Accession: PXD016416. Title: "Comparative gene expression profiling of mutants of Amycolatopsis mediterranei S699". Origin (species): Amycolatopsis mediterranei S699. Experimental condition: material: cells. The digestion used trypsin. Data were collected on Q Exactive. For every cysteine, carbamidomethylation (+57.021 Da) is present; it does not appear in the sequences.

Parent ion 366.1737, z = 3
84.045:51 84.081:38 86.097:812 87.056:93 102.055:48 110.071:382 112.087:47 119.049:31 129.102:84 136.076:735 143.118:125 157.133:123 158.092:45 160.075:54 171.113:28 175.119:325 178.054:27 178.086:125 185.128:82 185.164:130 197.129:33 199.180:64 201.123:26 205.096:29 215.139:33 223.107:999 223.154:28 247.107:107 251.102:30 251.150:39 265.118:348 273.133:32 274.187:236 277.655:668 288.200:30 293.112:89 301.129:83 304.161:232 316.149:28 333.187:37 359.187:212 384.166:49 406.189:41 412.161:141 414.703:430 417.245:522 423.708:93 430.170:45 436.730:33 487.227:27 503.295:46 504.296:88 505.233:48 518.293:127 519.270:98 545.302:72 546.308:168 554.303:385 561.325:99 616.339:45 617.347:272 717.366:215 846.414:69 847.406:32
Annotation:
ion	m/z
y1+ +R	175.12
y2+ +E	304.16
y3+ +L	417.25
y4+ +H	554.30
y4++	277.66
y5+ +Y	717.37
y5++	359.19
y6+ +E	846.41
y6++	423.71
b2+ +SY	251.10
y1-NH3+	158.09
y6-H2O++	414.70
a2+	223.11
HL-CO internal	223.15
HL internal	251.15
YE-CO internal	265.12
YH-CO internal	273.13
YE internal	293.11
YH internal	301.13
EYH-H2O internal	412.16
EYH internal	430.17
Imm-E-H2O	84.05
Imm-L/I	86.10
Imm-E	102.06
Imm-H	110.07
Imm-R-NH3	112.09
Imm-Y	136.08
ID: SYEYHLER [99%]
Elemental formula: C49H69N13O16 | Precursor mass error: +0.7 ppm | Share of listed intensity explained: 72% | Bond coverage: 6 of 7 | Protein: Luciferase family protein (RAM_03290, A0A9R0U642) | Order not fixed by the main ion series: S1-Y2